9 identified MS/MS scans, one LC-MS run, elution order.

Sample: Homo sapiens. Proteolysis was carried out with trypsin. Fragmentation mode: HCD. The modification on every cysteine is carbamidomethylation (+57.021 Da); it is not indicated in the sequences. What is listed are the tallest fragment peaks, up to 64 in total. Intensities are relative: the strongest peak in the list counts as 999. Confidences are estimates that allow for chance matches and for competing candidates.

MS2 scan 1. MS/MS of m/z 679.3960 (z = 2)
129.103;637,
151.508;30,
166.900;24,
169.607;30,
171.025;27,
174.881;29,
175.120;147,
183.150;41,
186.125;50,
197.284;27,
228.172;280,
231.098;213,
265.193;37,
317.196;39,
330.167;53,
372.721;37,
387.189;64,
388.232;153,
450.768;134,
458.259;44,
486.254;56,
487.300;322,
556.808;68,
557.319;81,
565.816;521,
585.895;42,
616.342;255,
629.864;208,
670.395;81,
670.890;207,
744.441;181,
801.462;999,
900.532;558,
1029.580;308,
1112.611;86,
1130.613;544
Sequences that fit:
* VKTEVGKEVAAAR [near certain, 99%]
Explained peaks:
- 175.12: y1
- 186.13: int GK
- 228.17: b2
- 231.10: int TE
- 317.20: y3
- 330.17: int TEV
- 372.72: y7 2+
- 387.19: int TEVG
- 388.23: y4
- 450.77: y9 2+
- 458.26: b4
- 487.30: y5
- 556.81: y11-H2O 2+
- 565.82: y11 2+
- 616.34: y6
- 629.86: y12 2+
- 670.40: precursor-H2O 2+
- 670.89: precursor-NH3 2+
- 744.44: y7
- 801.46: y8
- 900.53: y9
- 1029.58: y10
- 1130.61: y11

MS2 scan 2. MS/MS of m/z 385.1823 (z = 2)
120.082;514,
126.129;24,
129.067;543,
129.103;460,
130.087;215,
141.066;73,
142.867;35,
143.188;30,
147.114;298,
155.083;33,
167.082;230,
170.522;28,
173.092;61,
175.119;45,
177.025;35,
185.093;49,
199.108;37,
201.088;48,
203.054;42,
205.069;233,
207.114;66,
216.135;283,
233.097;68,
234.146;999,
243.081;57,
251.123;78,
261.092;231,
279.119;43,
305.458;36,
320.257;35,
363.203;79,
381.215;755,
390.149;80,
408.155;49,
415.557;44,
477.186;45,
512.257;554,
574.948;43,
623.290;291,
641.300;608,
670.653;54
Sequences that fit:
* GAEMFSK [near certain, 99%]
Explained peaks:
- 120.08: imm. F
- 129.07: b2
- 129.10: y1-H2O
- 130.09: y1-NH3
- 147.11: y1
- 173.09: int AE-CO
- 201.09: int AE
- 216.14: y2-H2O
- 233.10: int EM-CO
- 234.15: y2
- 243.08: int EM-H2O
- 251.12: int MF-CO
- 261.09: int EM
- 279.12: int MF
- 363.20: y3-H2O
- 381.22: y3
- 512.26: y4
- 623.29: y5-H2O
- 641.30: y5

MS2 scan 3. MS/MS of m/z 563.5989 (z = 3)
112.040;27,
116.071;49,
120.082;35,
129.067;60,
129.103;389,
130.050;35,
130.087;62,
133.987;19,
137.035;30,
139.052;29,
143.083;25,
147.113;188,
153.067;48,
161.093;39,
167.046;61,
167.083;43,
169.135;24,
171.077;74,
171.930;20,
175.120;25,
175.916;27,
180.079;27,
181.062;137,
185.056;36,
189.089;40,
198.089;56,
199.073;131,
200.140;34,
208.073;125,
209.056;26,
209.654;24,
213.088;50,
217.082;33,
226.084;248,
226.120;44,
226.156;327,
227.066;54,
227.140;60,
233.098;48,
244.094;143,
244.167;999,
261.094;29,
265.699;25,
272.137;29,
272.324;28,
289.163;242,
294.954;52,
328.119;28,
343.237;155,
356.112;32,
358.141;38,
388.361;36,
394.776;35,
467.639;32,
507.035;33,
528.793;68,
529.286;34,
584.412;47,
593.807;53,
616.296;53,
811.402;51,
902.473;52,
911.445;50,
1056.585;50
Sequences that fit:
* [Acetyl]-NSEMENENDKIVPK [very likely, 90%]
Explained peaks:
- 129.07: a1
- 129.10: y1-H2O
- 130.09: y1-NH3
- 147.11: y1
- 189.09: int SE-CO
- 199.07: int SE-H2O
- 217.08: int SE
- 226.08: b2-H2O
- 226.16: y2-H2O
- 227.07: b2-NH3
- 227.14: y2-NH3
- 233.10: int EM-CO
- 244.09: b2
- 244.17: y2
- 261.09: int EM
- 343.24: y3
- 356.11: b3-NH3
- 528.79: y9 2+
- 584.41: y5
- 1056.59: y9

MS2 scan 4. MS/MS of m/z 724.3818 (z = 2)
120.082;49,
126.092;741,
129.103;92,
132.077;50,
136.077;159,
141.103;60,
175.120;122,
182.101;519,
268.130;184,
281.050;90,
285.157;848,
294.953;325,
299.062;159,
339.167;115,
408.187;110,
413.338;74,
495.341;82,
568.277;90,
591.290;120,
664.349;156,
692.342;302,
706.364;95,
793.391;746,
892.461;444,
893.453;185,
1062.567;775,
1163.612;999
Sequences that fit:
* [Acetyl]-NKTGLVTTTWER [near certain, 99%]
Explained peaks:
- 175.12: y1
- 268.13: b2-NH3
- 285.16: b2
- 591.29: y4
- 692.34: y5
- 793.39: y6
- 892.46: y7
- 1062.57: y9
- 1163.61: y10

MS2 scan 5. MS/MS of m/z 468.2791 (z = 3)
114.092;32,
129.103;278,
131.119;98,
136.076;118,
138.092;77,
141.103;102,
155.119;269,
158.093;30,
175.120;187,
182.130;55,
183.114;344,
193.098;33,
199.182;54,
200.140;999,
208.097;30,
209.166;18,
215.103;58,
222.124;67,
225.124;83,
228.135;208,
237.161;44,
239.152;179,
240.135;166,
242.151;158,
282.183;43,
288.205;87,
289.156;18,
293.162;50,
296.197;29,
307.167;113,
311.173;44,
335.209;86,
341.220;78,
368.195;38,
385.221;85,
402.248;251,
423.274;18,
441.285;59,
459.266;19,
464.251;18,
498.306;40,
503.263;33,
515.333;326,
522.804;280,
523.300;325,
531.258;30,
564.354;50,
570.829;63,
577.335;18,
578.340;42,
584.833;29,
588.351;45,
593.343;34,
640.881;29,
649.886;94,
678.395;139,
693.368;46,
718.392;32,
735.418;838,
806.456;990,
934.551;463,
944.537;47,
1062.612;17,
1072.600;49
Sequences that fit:
* NLIQKAGYLNLR [near certain, 99%]
Explained peaks:
- 136.08: imm. Y
- 158.09: y1-NH3
- 175.12: y1
- 200.14: a2
- 228.14: b2
- 242.15: int IQ
- 288.21: y2
- 341.22: b3
- 385.22: y3-NH3
- 402.25: y3
- 441.29: int IQKA
- 459.27: y8-NH3 2+
- 498.31: y4-NH3
- 515.33: y4
- 523.30: y9-NH3 2+
- 588.35: y10 2+
- 678.40: y5
- 718.39: y6-NH3
- 735.42: y6
- 806.46: y7
- 934.55: y8
- 1062.61: y9

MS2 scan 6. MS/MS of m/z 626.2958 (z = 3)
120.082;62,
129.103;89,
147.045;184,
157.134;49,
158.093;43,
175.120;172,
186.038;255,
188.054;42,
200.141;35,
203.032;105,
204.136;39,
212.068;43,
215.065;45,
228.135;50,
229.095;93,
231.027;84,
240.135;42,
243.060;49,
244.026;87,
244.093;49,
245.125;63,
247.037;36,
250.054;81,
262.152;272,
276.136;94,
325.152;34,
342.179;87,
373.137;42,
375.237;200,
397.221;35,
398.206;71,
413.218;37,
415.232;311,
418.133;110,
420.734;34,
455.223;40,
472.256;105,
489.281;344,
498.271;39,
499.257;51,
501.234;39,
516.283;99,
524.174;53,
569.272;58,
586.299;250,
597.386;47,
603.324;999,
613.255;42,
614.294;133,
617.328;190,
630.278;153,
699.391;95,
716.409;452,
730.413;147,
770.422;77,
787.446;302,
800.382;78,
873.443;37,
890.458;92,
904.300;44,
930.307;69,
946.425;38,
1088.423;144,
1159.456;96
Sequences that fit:
* KENEEWICAINNISR at M+1 [very likely, 90%]
Explained peaks:
- 158.09: y1-NH3
- 175.12: y1
- 200.14: int IN-CO
- 228.14: int IN
- 229.10: int NN
- 240.14: b2-H2O
- 244.09: int EN
- 245.13: y2-NH3
- 262.15: y2
- 342.18: int INN
- 373.14: int ENE
- 375.24: y3
- 413.22: int AINN
- 472.26: y4-NH3
- 489.28: y4
- 501.23: b4
- 586.30: y5-NH3
- 603.32: y5
- 613.26: b5-NH3
- 630.28: b5
- 716.41: y6
- 770.42: y7-NH3
- 787.45: y7

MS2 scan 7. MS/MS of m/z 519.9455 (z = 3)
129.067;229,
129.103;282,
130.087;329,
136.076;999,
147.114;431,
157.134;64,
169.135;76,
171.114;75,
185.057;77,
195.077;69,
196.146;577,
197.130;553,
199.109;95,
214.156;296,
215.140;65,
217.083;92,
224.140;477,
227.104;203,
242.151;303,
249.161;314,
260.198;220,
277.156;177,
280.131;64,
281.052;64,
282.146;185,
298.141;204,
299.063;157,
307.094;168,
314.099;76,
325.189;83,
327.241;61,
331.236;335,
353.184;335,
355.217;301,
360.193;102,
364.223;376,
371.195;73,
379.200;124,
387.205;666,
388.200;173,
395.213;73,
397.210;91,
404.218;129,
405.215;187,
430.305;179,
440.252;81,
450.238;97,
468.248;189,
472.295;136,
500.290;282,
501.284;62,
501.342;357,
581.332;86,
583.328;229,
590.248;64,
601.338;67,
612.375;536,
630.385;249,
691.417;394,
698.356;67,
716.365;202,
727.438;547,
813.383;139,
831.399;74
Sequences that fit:
* [Gln->pyro-Glu]-QIYLTDNPEAVAIK [near certain, 98%]
Explained peaks:
- 129.10: y1-H2O
- 130.09: y1-NH3
- 136.08: imm. Y
- 147.11: y1
- 171.11: int AV
- 197.13: a2
- 199.11: int PE-CO
- 215.14: int LT
- 217.08: int TD
- 227.10: int PE
- 242.15: int AVA
- 249.16: int IY-CO
- 260.20: y2
- 277.16: int IY
- 280.13: int PEA-H2O
- 298.14: int PEA
- 331.24: y3
- 355.22: y7-H2O 2+
- 360.19: a3
- 364.22: y7 2+
- 371.20: int EAVA
- 397.21: int PEAV
- 430.31: y4
- 468.25: int PEAVA
- 501.34: y5
- 581.33: int PEAVAI
- 612.38: y6-H2O
- 630.39: y6
- 727.44: y7
- 813.38: b7-H2O
- 831.40: b7

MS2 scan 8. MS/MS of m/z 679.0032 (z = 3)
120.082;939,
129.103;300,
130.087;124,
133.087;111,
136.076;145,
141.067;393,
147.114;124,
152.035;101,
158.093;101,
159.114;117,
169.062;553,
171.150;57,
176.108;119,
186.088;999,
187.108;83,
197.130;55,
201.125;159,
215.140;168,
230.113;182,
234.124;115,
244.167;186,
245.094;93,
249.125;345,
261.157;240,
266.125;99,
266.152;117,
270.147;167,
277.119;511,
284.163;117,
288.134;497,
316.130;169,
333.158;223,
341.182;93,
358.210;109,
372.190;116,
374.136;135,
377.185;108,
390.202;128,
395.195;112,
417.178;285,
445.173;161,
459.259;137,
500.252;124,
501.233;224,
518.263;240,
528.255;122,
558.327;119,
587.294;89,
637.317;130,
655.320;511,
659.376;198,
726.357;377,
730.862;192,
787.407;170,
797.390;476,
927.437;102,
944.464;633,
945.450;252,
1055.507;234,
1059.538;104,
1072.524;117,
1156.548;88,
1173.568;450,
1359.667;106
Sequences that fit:
* ANFELTSVTQFAAHQENK [near certain, 99%]
Explained peaks:
- 120.08: imm. F
- 129.10: y1-H2O
- 130.09: y1-NH3
- 147.11: y1
- 158.09: a2
- 159.11: int SV-CO
- 169.06: b2-NH3
- 186.09: b2
- 187.11: int SV
- 197.13: int LT-H2O
- 201.13: int VT
- 215.14: int LT
- 230.11: int TQ
- 249.13: int FE-CO
- 261.16: y2
- 266.13: int HQ
- 277.12: int FE
- 316.13: b3-NH3
- 333.16: b3
- 372.19: y3-H2O
- 377.19: int TQF
- 390.20: y3
- 445.17: b4-NH3
- 500.25: y4-H2O
- 501.23: y4-NH3
- 518.26: y4
- 528.26: y9-NH3 2+
- 587.29: y10 2+
- 655.32: y5
- 726.36: y6
- 730.86: y13 2+
- 787.41: y14 2+
- 797.39: y7
- 927.44: y8-NH3
- 944.46: y8
- 1072.52: y9
- 1156.55: y10-NH3
- 1173.57: y10
- 1359.67: y12

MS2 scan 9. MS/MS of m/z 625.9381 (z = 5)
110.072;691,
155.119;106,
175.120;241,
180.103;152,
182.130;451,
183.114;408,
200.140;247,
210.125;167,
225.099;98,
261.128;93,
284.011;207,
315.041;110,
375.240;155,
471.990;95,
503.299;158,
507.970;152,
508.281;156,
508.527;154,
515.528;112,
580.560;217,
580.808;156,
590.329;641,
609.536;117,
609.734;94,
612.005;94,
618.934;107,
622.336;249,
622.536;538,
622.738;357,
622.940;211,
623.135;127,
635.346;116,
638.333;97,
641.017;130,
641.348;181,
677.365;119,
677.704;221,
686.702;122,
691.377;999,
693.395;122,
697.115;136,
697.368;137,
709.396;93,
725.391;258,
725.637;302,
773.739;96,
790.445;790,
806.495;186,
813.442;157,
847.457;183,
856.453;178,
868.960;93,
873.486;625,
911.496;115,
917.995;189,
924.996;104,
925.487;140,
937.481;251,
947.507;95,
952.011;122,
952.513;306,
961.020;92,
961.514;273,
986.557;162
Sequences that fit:
* QVLAARAIHNIFRMTESHLM[Oxidation]VTSQSLR [very likely, 85%]
* QVLAARAIHNIFRM[Oxidation]TESHLMVTSQSLR [long shot, 5%]
Explained peaks for the leading candidate:
- 110.07: imm. H
- 175.12: y1
- 200.14: a2
- 210.13: b2-H2O
- 225.10: int SH
- 261.13: int LM[Oxidation]
- 375.24: y3
- 503.30: y4
- 590.33: y5
- 622.34: precursor-H2O 5+
- 622.54: precursor-NH3 5+
- 622.74: precursor-NH3 5+ M+1
- 622.94: precursor-NH3 5+ M+2
- 691.38: y6
- 790.45: y7
- 806.50: b8-NH3
- 873.49: y8-CH4SO
- 918.00: b16-NH3 2+
- 937.48: y8
- 961.02: b17-H2O 2+
- 961.51: b17-NH3 2+